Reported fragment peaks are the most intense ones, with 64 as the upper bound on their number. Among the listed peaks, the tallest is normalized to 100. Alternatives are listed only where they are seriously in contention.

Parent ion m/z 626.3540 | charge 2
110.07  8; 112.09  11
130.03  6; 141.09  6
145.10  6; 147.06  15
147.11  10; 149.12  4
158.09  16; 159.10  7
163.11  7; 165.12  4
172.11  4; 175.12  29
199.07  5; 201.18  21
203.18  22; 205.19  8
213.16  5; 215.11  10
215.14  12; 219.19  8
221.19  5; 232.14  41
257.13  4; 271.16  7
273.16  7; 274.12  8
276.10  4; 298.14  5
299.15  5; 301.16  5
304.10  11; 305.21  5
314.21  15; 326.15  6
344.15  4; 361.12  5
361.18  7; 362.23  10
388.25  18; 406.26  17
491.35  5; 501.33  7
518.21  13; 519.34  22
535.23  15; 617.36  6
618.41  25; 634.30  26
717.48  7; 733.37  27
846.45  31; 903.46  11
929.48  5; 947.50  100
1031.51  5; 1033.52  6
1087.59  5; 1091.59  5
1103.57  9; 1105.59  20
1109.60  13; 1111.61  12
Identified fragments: immonium R-NH3 = 112.09 | y1-NH3 = 158.09 | y1 = 175.12 | y2-NH3 = 215.11 | y2 = 232.14 | whole tag = 305.21 | y3-NH3 = 344.15 | internal-C(pam)EG = 361.12 | y3 = 361.18 | b1 = 406.26 | a2 = 491.35 | b2-H2O = 501.33 | y4-NH3 = 518.21 | b2 = 519.34 | y4 = 535.23 | parent-H2O^2+ = 617.36 | b3 = 618.41 | y5 = 634.30 | b4 = 717.48 | y6 = 733.37 | y7 = 846.45
Top candidate: (itraq8)-TLVVC(pam)EGR
Reliability: 90%
Modifications: an iTRAQ 8-plex tag on the N-terminus and propionamide on C5 | Calculated mass: 1250.6960 Da | Bonds covered: 7 of 7 | Stretches of unproven order: none

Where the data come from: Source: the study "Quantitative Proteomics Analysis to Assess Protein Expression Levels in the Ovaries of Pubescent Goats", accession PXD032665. Sample species: Capra hircus. The sample: strain: Anhui white goat; material: ovary; itraq mix: prepubertal and pubertal ovaries. Enzymatic digestion was performed using trypsin. Spectra were acquired on Q Exactive HF.